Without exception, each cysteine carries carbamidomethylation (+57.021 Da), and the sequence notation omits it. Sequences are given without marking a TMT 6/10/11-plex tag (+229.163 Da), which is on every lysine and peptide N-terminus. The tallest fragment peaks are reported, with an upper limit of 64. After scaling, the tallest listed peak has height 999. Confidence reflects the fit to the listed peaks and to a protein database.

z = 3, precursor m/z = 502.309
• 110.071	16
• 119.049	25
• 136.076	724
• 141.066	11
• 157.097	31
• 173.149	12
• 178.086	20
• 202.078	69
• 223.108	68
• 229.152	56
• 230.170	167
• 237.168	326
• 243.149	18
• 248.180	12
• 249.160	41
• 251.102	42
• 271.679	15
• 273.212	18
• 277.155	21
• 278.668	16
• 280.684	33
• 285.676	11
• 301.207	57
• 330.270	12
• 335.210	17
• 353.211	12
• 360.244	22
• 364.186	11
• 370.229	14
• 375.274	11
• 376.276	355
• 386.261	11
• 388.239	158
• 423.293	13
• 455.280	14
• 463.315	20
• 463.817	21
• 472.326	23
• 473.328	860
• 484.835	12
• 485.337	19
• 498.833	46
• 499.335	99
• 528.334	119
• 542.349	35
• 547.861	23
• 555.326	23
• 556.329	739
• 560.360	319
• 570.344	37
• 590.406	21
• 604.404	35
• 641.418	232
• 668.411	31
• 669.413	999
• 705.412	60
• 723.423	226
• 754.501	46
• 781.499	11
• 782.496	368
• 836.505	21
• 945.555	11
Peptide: ASPALLYSPK
Confidence in the match: confident
Alternatives: none
Theoretical neutral mass: 1503.9067 Da | Order not shown by the fragments: P3-A4
Fragment matches:
• 110.071	16 ?
• 119.049	25 ?
• 136.076	724 imm Y
• 141.066	11 ?
• 157.097	31 ?
• 173.149	12 ?
• 178.086	20 ?
• 202.078	69 ?
• 223.108	68 internal-YS-CO
• 229.152	56 ?
• 230.170	167 tag ion
• 237.168	326 y2²⁺
• 243.149	18 ?
• 248.180	12 ?
• 249.160	41 internal-LY-CO
• 251.102	42 internal-YS
• 271.679	15 y3-H2O²⁺
• 273.212	18 a1
• 277.155	21 internal-LY
• 278.668	16 ?
• 280.684	33 y3²⁺
• 285.676	11 ?
• 301.207	57 b1
• 330.270	12 ?
• 335.210	17 ?
• 353.211	12 y4-H2O²⁺
• 360.244	22 a2
• 364.186	11 internal-LYS
• 370.229	14 b2-H2O
• 375.274	11 ?
• 376.276	355 y1
• 386.261	11 ?
• 388.239	158 b2
• 423.293	13 ?
• 455.280	14 ?
• 463.315	20 ?
• 463.817	21 ?
• 472.326	23 ?
• 473.328	860 y2
• 484.835	12 ?
• 485.337	19 ?
• 498.833	46 ?
• 499.335	99 ?
• 528.334	119 a4
• 542.349	35 y3-H2O
• 547.861	23 ?
• 555.326	23 ?
• 556.329	739 b4
• 560.360	319 y3
• 570.344	37 ?
• 590.406	21 ?
• 604.404	35 ?
• 641.418	232 a5
• 668.411	31 ?
• 669.413	999 b5
• 705.412	60 y4-H2O
• 723.423	226 y4
• 754.501	46 a6
• 781.499	11 ?
• 782.496	368 b6
• 836.505	21 y5
• 945.555	11 b7

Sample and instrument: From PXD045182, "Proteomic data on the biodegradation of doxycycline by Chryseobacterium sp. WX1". The sample analysed here came from Chryseobacterium sp. P567. The sample: strain: WX1; material: cells; time: 24 h; medium: doxycycline degradation medium. Proteins were digested with trypsin. The spectra come from Orbitrap Exploris 480, and fragmentation was by HCD.